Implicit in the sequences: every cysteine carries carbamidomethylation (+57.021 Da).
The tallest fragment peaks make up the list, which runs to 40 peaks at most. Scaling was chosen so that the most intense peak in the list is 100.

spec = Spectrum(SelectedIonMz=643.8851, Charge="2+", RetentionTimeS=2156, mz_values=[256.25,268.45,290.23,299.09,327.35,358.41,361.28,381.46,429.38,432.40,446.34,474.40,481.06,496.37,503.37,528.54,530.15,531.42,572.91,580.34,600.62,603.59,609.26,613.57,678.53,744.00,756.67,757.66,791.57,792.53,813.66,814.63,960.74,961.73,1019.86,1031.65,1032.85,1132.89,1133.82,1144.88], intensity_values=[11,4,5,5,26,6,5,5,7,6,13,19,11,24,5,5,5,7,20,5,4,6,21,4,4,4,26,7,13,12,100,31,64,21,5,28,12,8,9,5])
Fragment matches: b(3) (256.25), y(2) (268.45), b(4) (327.35), y(3) (381.46), a(5) (446.34), b(5) (474.40), y(8)++ (481.06), y(4) (496.37), a(6) (503.37), b(6) (531.42), y(10)++ (572.91), b(7) (678.53), y(6) (756.67), y(6) isotope (757.66), b(8) (791.57), y(7) (813.66), y(7) isotope (814.63), y(8) (960.74), y(8) isotope (961.73), b(10) (1019.86), y(9) (1031.65), y(9) isotope (1032.85), b(11) (1132.89), y(10) (1144.88)
Peptide call: AALAFGFLDLLK[Label:13C(6)15N(2)] (very strong, 99%)
Molecular formula: C57[13C]6H99N11[15N]2O15
Theoretical neutral mass: 1285.7526 Da
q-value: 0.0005
Protein: Integrator complex subunit 14 (Ints14, Q8R3P6)
Species: Mus musculus
Residues the ladder does not order: none

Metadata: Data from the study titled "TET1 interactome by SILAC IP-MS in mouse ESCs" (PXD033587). Taxonomy: Mus musculus. Conditions of this sample: material: embryonic stem cells; silac mix: empty vector IP (light) vs Tet1 FLAG IP (heavy). Cleavage enzyme: trypsin. The measurements used LTQ Orbitrap Velos as the mass spectrometer and CID for fragmentation. Low-resolution MS/MS; allow 0.5 m/z on fragment masses.